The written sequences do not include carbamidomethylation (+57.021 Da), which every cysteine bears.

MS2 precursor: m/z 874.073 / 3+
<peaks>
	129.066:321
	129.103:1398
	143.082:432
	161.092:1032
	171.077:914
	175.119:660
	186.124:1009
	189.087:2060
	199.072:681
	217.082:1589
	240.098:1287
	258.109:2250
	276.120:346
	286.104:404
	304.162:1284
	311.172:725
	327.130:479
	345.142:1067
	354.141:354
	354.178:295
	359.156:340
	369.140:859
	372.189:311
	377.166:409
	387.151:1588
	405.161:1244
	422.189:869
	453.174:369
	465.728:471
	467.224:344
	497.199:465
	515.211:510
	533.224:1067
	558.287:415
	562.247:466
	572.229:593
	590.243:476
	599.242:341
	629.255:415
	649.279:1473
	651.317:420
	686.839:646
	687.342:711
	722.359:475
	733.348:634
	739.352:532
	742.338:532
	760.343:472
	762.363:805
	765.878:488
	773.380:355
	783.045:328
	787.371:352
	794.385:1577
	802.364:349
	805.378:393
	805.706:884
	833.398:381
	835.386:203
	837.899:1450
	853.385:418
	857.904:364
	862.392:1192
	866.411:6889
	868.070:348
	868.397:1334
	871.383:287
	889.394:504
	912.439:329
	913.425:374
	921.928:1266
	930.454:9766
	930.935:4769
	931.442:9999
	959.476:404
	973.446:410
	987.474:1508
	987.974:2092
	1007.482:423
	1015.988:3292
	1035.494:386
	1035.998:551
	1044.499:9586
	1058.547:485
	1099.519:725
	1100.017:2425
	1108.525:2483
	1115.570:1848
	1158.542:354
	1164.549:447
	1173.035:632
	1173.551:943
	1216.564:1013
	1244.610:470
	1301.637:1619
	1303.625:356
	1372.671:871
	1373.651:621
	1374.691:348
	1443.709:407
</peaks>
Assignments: [(129.066, "internal AG"), (143.082, "internal AA"), (161.092, "a2"), (171.077, "b2-H2O"), (175.119, "y1"), (186.124, "internal GK"), (189.087, "b2"), (199.072, "internal SE-H2O"), (217.082, "internal SE"), (258.109, "b3-H2O"), (276.120, "b3"), (304.162, "y2"), (327.130, "internal SEQ-H2O"), (345.142, "internal SEQ"), (372.189, "internal GEGK"), (377.166, "a4"), (387.151, "b4-H2O"), (405.161, "b4"), (465.728, "y8^2"), (515.211, "b5-H2O"), (533.224, "b5"), (558.287, "y10^2"), (562.247, "y4"), (572.229, "b6-H2O"), (590.243, "b6"), (629.255, "b7-H2O"), (649.279, "y5"), (651.317, "y12^2"), (686.839, "y13^2"), (687.342, "y13^2 iso1"), (722.359, "y14^2"), (742.338, "b8-H2O"), (760.343, "b8"), (762.363, "y6"), (765.878, "y15^2"), (794.385, "y16^2"), (833.398, "y7"), (837.899, "y17^2"), (857.904, "y18-NH3^2"), (866.411, "y18^2"), (868.070, "precursor-H2O^3"), (868.397, "precursor-NH3^3"), (871.383, "b9-H2O"), (889.394, "b9"), (912.439, "y8-H2O"), (913.425, "y8-NH3"), (921.928, "y19-H2O^2"), (930.454, "y8"), (930.935, "y19^2"), (931.442, "y19^2 iso1"), (987.474, "y20^2"), (987.974, "y20^2 iso1"), (1015.988, "y21^2"), (1035.494, "y22-H2O^2"), (1035.998, "y22-H2O^2 iso1"), (1044.499, "y22^2"), (1058.547, "y9"), (1099.519, "y23-H2O^2"), (1100.017, "y23-NH3^2"), (1108.525, "y23^2"), (1115.570, "y10"), (1216.564, "y25^2"), (1244.610, "y11"), (1301.637, "y12"), (1372.671, "y13"), (1443.709, "y14")]
Ranked matches: {"TSSEQGGLEGSGSAAGEGKPALSEEER": "secure"}
PTMs: none | Elemental formula: C104H170N32O47 | Intensity explained: 84% | Measured neutral mass: 2619.197 Da | Order not shown by the fragments: T1-S2

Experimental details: Taxon: Homo sapiens. The technique used to fragment the peptides was HCD.